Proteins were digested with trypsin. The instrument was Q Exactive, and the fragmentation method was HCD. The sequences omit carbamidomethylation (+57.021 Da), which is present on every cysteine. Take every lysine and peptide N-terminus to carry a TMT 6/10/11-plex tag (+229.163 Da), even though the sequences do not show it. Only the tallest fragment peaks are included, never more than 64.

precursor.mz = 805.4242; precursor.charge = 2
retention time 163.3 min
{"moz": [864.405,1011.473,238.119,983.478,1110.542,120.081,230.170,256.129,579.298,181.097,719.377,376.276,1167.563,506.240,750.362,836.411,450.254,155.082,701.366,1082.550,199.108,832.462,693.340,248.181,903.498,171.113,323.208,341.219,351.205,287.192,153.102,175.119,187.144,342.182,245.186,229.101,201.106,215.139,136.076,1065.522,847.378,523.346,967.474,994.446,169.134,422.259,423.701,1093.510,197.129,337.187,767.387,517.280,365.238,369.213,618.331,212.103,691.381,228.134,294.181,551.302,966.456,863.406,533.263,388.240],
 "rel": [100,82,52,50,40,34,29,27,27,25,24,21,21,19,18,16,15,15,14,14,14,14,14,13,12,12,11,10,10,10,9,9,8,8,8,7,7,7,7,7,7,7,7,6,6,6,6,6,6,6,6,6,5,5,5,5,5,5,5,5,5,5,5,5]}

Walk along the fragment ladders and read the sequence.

Neutral mass 1608.834 Da (precursor m/z 805.4242, 2+).

b ions read from the N-terminal end; the starting point is a proton (1.007):
b1 287.192: +286.185 = G with the terminal +229.16
b2 450.254: +163.062 = Y
b3 579.298: +129.044 = E
b4 693.340: +114.042 = N
b5 750.362: +57.022 = G
b6 864.405: +114.043 = N
b7 1011.473: +147.068 = F
b8 1110.542: +99.069 = V
b9 1167.563: +57.021 = G
Subtracting water and the last b ion from MH+: 424.27 = a gap that this step does not resolve

Reading, N- to C-terminus: GYENGNFVG<gap 424.27> (unresolved stretches are given as masses).

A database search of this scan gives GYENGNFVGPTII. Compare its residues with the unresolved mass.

The gap of 424.27 is PTII, calculated 424.269.
Peptide mass: 1608.835 Da (calculated).

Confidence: 99%
Peak labels: 120.081 [F immonium], 136.076 [Y immonium], 155.082 [int(GP)], 171.113 [int(PT-CO)], 181.097 [int(PT-H2O)], 187.144 [int(TI-CO)], 197.129 [int(TI-H2O)], 199.108 [int(PT)], 215.139 [int(TI)], 230.170 [tag ion], 238.119 [int(GPT-H2O)], 245.186 [y2], 256.129 [int(GPT)], 287.192 [b1], 369.213 [int(GPTI)], 422.259 [a2], 450.254 [b2], 551.302 [a3], 579.298 [b3], 693.340 [b4], 750.362 [b5], 836.411 [a6], 847.378 [b6-NH3], 864.405 [b6], 983.478 [a7], 994.446 [b7-NH3], 1011.473 [b7], 1082.550 [a8], 1093.510 [b8-NH3], 1110.542 [b8], 1167.563 [b9]